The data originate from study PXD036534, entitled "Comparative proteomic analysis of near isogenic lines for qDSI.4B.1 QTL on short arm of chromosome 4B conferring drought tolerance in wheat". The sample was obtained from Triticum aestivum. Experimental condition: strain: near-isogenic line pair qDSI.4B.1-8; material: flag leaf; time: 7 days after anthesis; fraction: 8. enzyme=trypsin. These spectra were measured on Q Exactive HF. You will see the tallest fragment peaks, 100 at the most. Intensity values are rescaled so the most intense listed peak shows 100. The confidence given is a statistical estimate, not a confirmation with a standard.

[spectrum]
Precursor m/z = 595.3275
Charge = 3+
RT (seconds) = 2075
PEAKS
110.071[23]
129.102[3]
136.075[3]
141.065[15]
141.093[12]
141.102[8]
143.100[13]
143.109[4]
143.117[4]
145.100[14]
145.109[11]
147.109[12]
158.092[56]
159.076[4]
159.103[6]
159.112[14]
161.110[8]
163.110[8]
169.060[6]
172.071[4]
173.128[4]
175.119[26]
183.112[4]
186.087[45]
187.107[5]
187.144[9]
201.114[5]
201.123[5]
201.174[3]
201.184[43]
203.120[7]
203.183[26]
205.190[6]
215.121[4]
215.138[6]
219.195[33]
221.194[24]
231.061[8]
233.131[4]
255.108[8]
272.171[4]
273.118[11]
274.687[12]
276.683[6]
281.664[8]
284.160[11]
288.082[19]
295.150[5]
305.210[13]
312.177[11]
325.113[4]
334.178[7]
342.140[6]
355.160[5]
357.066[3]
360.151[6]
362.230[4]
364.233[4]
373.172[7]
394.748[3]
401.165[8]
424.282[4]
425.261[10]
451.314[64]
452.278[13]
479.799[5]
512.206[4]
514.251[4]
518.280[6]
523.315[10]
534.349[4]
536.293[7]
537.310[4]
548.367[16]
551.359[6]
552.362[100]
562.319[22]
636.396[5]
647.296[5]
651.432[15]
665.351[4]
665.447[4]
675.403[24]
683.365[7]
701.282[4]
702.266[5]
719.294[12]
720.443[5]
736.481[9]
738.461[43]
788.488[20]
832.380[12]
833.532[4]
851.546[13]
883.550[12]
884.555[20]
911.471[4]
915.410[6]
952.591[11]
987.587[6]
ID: NASSSTGNITLSVTK(itraq8) (prob. 0.99)
Monoisotopic mass: 1782.9630 Da
Intensity explained: 38%
Neutral mass: 1782.961 Da
Interpreted peaks:
| m/z | ion |
|---|---|
| 158.09 | a2+ |
| 169.06 | b2-NH3+ |
| 186.09 | b2+ |
| 255.11 | b3-H2O+ |
| 273.12 | b3+ |
| 276.68 | y2++ |
| 305.21 | cleaved tag |
| 342.14 | b4-H2O+ |
| 360.15 | b4+ |
| 451.31 | y1+ |
| 534.35 | y2-H2O+ |
| 552.36 | y2+ |
| 651.43 | y3+ |
| 701.28 | b8-H2O+ |
| 702.27 | b8-NH3+ |
| 719.29 | b8+ |
| 720.44 | y4-H2O+ |
| 738.46 | y4+ |
| 832.38 | b9+ |
| 833.53 | y5-H2O+ |
| 851.55 | y5+ |
| 915.41 | b10-H2O+ |
| 952.59 | y6+ |